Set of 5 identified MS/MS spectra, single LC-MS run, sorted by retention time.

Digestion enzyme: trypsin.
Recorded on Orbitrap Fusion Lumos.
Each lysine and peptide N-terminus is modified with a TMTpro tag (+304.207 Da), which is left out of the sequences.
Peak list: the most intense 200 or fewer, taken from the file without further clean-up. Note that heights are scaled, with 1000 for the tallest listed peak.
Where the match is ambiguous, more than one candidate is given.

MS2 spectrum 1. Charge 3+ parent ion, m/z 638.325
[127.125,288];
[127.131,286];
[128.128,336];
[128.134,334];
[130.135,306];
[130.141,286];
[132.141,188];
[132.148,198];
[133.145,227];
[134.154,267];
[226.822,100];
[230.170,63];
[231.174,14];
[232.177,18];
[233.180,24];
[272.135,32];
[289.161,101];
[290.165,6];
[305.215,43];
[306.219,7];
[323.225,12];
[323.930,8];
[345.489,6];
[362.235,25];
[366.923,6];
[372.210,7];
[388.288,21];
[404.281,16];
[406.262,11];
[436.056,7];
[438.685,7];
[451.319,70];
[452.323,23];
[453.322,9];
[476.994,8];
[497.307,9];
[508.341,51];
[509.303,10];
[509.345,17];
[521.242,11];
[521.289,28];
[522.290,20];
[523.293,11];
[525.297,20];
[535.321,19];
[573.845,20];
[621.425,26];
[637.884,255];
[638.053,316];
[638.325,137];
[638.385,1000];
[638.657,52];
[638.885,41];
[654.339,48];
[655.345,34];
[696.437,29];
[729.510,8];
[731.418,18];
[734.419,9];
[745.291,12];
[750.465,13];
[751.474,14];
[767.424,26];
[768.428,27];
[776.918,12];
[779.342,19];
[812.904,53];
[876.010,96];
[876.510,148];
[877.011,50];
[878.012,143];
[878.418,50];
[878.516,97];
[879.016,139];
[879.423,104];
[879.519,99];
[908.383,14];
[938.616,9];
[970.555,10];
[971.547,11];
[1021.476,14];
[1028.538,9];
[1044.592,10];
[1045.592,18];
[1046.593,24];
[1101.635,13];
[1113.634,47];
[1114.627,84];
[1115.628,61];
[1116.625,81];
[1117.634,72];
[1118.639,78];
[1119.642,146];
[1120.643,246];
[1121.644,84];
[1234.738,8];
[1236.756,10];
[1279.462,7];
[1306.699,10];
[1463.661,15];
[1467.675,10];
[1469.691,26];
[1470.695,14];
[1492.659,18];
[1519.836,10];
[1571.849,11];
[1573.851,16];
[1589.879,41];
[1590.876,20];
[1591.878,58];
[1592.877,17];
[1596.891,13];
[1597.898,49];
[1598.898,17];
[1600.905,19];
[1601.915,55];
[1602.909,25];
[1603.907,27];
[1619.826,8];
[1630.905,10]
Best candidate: VMNSRLEFNNDNR
P(correct): 90%
Competing matches: none
Mods: only the fixed ones
Order taken from the database: N3-L6, F8-D11, N12-R13
Peak annotations: 289.161 y2 | 779.342 y6 | 908.383 y7 | 404.281 b1 | 535.321 b2 | 812.904 b11^2 | 272.135 y2-NH3 | 1492.659 y12-NH3 | 638.325 precursor^3 | 305.215 whole tag | 127.125 tag reporter | 127.131 tag reporter | 128.128 tag reporter | 128.134 tag reporter | 130.135 tag reporter | 130.141 tag reporter | 132.141 tag reporter | 132.148 tag reporter | 133.145 tag reporter | 134.154 tag reporter | 290.165 y2 iso1 | 306.219 whole tag iso1 | 638.657 precursor^3 iso1

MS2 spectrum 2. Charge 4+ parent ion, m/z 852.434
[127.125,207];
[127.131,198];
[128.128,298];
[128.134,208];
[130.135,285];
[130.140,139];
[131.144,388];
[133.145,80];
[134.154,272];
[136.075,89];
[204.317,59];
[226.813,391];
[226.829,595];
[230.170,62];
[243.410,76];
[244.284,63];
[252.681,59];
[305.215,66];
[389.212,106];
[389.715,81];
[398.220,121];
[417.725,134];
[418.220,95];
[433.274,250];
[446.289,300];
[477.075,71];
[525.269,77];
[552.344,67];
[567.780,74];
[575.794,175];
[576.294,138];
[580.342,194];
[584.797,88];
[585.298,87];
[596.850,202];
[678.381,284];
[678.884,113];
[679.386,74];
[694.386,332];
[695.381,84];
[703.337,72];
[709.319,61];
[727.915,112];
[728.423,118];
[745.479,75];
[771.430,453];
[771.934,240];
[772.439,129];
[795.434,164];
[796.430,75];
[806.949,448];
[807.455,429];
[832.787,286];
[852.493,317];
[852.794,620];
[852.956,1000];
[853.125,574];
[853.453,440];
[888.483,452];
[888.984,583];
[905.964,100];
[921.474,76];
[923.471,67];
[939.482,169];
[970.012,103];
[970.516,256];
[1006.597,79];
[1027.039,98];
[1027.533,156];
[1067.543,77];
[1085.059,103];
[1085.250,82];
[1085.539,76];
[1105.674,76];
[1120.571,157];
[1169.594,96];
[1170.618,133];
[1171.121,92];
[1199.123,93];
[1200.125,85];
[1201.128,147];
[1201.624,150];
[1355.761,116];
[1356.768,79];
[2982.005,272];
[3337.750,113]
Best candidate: QFNTGSQTADNYYASVYSVDQGVKR
P(correct): 99%
Competing matches: none
Mods: only the fixed ones
Order taken from the database: G5-S6, T8-D10, Q21-R25
Peak annotations: 446.289 y5^2 | 1006.597 y6 | 1105.674 y7 | 596.850 y8^2 | 1355.761 y9 | 678.381 y9^2 | 727.915 y10^2 | 771.430 y11^2 | 806.949 y12^2 | 888.483 y13^2 | 970.012 y14^2 | 1027.039 y15^2 | 433.274 b1 | 580.342 b2 | 694.386 b3 | 795.434 b4 | 939.482 b6 | 1067.543 b7 | 921.474 b6-H2O | 552.344 a2 | 136.075 imm(Y) | 305.215 whole tag | 127.125 tag reporter | 127.131 tag reporter | 128.128 tag reporter | 128.134 tag reporter | 130.135 tag reporter | 130.140 tag reporter | 131.144 tag reporter | 133.145 tag reporter | 134.154 tag reporter | 678.884 y9^2 iso1 | 679.386 y9^2 iso2 | 728.423 y10^2 iso1 | 771.934 y11^2 iso1 | 772.439 y11^2 iso2 | 807.455 y12^2 iso1 | 888.984 y13^2 iso1 | 1027.533 y15^2 iso1 | 1356.768 y9 iso1

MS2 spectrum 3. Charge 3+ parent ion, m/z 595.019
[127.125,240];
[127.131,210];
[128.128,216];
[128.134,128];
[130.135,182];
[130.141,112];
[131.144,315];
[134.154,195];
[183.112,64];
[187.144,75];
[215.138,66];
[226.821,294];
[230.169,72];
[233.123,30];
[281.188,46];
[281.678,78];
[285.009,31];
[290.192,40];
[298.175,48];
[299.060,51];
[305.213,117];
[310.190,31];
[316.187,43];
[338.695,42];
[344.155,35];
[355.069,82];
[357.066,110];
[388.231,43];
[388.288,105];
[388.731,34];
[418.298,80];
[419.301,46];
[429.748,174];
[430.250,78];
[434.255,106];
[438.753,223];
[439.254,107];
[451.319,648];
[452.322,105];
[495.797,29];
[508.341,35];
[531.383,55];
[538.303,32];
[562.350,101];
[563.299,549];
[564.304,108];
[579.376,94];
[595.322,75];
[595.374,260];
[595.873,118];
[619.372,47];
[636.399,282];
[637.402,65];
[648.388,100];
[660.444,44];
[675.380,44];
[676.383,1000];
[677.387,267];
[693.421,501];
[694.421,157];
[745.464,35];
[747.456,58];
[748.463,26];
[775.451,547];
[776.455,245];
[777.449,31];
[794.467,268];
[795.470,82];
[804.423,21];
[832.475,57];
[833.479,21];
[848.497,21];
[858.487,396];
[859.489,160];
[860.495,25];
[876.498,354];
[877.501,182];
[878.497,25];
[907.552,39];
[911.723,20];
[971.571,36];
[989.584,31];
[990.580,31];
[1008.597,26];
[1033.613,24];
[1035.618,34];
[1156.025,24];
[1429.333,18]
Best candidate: EELVTLTGGQK
P(correct): 99%
Competing matches: none
Mods: only the fixed ones
Order taken from the database: none
Peak annotations: 451.319 y1 | 579.376 y2 | 290.192 y2^2 | 636.399 y3 | 693.421 y4 | 794.467 y5 | 907.552 y6 | 1008.597 y7 | 434.255 b1 | 563.299 b2 | 676.383 b3 | 775.451 b4 | 876.498 b5 | 989.584 b6 | 562.350 y2-NH3 | 281.678 y2-NH3^2 | 619.372 y3-NH3 | 310.190 y3-NH3^2 | 990.580 y7-H2O | 495.797 y7-H2O^2 | 858.487 b5-H2O | 971.571 b6-H2O | 648.388 a3 | 747.456 a4 | 187.144 int TL-CO | 215.138 int TL | 298.175 int TLT-H2O | 316.187 int TLT | 344.155 int TGGQ | 305.213 whole tag | 127.125 tag reporter | 127.131 tag reporter | 128.128 tag reporter | 128.134 tag reporter | 130.135 tag reporter | 130.141 tag reporter | 131.144 tag reporter | 134.154 tag reporter | 452.322 y1 iso1 | 564.304 b2 iso1 | 637.402 y3 iso1 | 677.387 b3 iso1 | 694.421 y4 iso1 | 748.463 a4 iso1 | 776.455 b4 iso1 | 795.470 y5 iso1 | 859.489 b5-H2O iso1 | 860.495 b5-H2O iso2 | 877.501 b5 iso1 | 878.497 b5 iso2

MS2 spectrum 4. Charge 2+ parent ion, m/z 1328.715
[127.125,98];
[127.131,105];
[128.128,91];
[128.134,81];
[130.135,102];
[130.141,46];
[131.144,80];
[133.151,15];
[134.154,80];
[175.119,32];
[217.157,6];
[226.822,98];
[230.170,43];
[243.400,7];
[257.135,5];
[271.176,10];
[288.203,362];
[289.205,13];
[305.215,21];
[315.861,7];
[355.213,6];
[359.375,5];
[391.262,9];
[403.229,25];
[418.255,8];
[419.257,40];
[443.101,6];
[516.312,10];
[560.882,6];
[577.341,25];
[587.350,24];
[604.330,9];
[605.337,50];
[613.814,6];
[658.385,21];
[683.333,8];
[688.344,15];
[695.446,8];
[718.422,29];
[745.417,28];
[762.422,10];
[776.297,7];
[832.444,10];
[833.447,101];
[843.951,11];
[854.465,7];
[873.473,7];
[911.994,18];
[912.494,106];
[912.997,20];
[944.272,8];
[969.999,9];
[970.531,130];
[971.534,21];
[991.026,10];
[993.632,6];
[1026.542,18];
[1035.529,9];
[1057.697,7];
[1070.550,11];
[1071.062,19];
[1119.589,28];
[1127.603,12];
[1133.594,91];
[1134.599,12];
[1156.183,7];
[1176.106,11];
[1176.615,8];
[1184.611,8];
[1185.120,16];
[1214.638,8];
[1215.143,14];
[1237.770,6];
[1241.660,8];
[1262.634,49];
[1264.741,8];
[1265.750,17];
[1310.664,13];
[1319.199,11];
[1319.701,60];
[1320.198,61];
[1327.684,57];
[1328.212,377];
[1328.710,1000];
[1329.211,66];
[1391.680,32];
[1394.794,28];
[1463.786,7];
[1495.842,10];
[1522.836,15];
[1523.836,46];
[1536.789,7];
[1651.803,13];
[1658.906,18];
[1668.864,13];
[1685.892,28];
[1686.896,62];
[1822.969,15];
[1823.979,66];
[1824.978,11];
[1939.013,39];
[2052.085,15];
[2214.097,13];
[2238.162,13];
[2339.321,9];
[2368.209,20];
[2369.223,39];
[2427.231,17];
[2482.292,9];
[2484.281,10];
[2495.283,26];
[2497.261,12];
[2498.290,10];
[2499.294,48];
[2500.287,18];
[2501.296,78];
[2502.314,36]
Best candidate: NWIDKEEYPQSAAIDLR
P(correct): 99%
Competing matches: none
Mods: only the fixed ones
Order taken from the database: none
Peak annotations: 175.119 y1 | 288.203 y2 | 403.229 y3 | 516.312 y4 | 587.350 y5 | 658.385 y6 | 745.417 y7 | 873.473 y8 | 970.531 y9 | 1133.594 y10 | 1262.634 y11 | 1391.680 y12 | 1823.979 y13 | 912.494 y13^2 | 1939.013 y14 | 969.999 y14^2 | 2052.085 y15 | 1026.542 y15^2 | 2238.162 y16 | 1119.589 y16^2 | 419.257 b1 | 605.337 b2 | 718.422 b3 | 833.447 b4 | 1265.750 b5 | 1394.794 b6 | 1523.836 b7 | 1686.896 b8 | 843.951 b8^2 | 1071.062 b13^2 | 1127.603 b14^2 | 2369.223 b15 | 1185.120 b15^2 | 2482.292 b16 | 1241.660 b16^2 | 271.176 y2-NH3 | 991.026 b11-H2O^2 | 1176.106 b15-H2O^2 | 391.262 a1 | 577.341 a2 | 1495.842 a7 | 1658.906 a8 | 1319.701 precursor-H2O^2 | 1328.710 precursor^2 | 305.215 whole tag | 127.125 tag reporter | 127.131 tag reporter | 128.128 tag reporter | 128.134 tag reporter | 130.135 tag reporter | 130.141 tag reporter | 131.144 tag reporter | 133.151 tag reporter | 134.154 tag reporter | 289.205 y2 iso1 | 912.997 y13^2 iso1 | 971.534 y9 iso1 | 1134.599 y10 iso1 | 1176.615 b15-H2O^2 iso1 | 1320.198 precursor-H2O^2 iso1 | 1329.211 precursor^2 iso1 | 1824.978 y13 iso1

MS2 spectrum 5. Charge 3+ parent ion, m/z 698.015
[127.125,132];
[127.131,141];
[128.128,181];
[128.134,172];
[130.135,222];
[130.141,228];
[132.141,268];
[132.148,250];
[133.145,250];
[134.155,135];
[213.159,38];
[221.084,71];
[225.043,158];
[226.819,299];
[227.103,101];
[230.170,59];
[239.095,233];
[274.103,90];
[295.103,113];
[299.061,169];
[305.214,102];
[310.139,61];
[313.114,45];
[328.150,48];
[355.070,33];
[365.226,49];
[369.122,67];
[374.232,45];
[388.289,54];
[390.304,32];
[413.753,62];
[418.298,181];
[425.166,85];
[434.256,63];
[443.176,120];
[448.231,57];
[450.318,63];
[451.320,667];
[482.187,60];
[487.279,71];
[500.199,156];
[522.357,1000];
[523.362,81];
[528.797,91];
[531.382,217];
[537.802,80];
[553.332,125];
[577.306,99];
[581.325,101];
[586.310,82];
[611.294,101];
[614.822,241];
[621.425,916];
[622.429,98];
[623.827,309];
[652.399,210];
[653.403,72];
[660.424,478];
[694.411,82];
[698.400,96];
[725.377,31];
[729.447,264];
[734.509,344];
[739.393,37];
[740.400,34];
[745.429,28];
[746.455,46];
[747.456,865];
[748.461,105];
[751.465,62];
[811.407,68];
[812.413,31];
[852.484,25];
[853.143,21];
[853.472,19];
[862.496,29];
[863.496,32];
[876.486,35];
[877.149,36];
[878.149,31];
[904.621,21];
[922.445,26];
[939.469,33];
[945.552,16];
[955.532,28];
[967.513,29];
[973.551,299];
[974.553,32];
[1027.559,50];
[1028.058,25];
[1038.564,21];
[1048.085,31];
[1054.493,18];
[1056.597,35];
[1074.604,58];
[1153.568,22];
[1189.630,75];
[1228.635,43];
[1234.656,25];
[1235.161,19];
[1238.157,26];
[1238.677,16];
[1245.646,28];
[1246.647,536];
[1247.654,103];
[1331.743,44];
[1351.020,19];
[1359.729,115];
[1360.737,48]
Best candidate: FTVVGDDDQSIYSWR
P(correct): 90%
Competing matches: none
Mods: only the fixed ones
Order taken from the database: F1-T2, G5-D7, S10-I11, S13-R15
Peak annotations: 448.231 y3 | 611.294 y4 | 811.407 y6 | 939.469 y7 | 1054.493 y8 | 553.332 b2 | 652.399 b3 | 751.465 b4 | 1153.568 b8 | 922.445 y7-NH3 | 305.214 whole tag | 127.125 tag reporter | 127.131 tag reporter | 128.128 tag reporter | 128.134 tag reporter | 130.135 tag reporter | 130.141 tag reporter | 132.141 tag reporter | 132.148 tag reporter | 133.145 tag reporter | 134.155 tag reporter | 653.403 b3 iso1 | 812.413 y6 iso1
Another precursor seems to contribute: LIESPETDGLIVAK [z=3] - 451.320 y1 | 522.357 y2 | 531.382 b2 | 621.425 y3 | 660.424 b3 | 734.509 y4 | 747.456 b4 | 973.551 b6 | 1074.604 b7 | 1189.630 b8 | 1246.647 b9 | 1359.729 b10